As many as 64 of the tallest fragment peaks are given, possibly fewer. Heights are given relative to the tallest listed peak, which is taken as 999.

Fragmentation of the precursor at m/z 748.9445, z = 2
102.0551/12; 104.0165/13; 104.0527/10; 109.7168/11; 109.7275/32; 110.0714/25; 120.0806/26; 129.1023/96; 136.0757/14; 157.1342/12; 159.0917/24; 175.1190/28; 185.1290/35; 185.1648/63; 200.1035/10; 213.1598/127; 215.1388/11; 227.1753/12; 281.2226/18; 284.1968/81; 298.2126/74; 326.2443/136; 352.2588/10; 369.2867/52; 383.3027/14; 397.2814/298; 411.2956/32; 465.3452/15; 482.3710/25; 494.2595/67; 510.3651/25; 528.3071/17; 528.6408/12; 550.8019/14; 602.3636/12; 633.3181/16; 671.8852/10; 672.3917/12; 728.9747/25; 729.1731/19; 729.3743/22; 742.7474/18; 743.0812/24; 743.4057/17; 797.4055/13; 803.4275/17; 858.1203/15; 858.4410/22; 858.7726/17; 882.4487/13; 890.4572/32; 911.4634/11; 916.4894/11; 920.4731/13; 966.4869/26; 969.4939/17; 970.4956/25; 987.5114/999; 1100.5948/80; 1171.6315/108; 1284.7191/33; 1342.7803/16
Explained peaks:
m/z 175.1190: y(1)
m/z 633.3181: y(5)
m/z 803.4275: y(7)
m/z 890.4572: y(8)
m/z 987.5114: y(9)
m/z 494.2595: y(9)++
m/z 1100.5948: y(10)
m/z 550.8019: y(10)++
m/z 1171.6315: y(11)
m/z 1284.7191: y(12)
m/z 213.1598: b(2)
m/z 326.2443: b(3)
m/z 397.2814: b(4)
m/z 510.3651: b(5)
m/z 729.3743: y(6)-NH3
m/z 969.4939: y(9)-H2O
m/z 185.1648: a(2)
m/z 369.2867: a(4)
m/z 482.3710: a(5)
m/z 157.1342: int(IA-CO)
m/z 185.1290: int(IA)
m/z 215.1388: int(IT)
m/z 227.1753: int(LI)
m/z 298.2126: int(LIA)
m/z 411.2956: int(LIAI)
m/z 102.0551: immonium E
Likeliest peptide: VLIAIPSGITEVER
Est. probability: 90%
Not ruled out: none in contention
PTMs: none
Calculated mass: 1495.8610 Da
Precursor mass error: +9.0 ppm
Protein's organism: Akkermansia muciniphila
Measured neutral mass: 1495.874 Da

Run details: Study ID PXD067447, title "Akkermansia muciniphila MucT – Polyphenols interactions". The analysed material came from Akkermansia muciniphila ATCC BAA-835. Recorded for this sample: strain: MucT (ATCC BAA-835); material: cells; medium: basal medium; treatment: vehicle control; time: 12 h. Proteolysis was carried out with trypsin. The measurements used Orbitrap Exploris 480 as the mass spectrometer and HCD for fragmentation.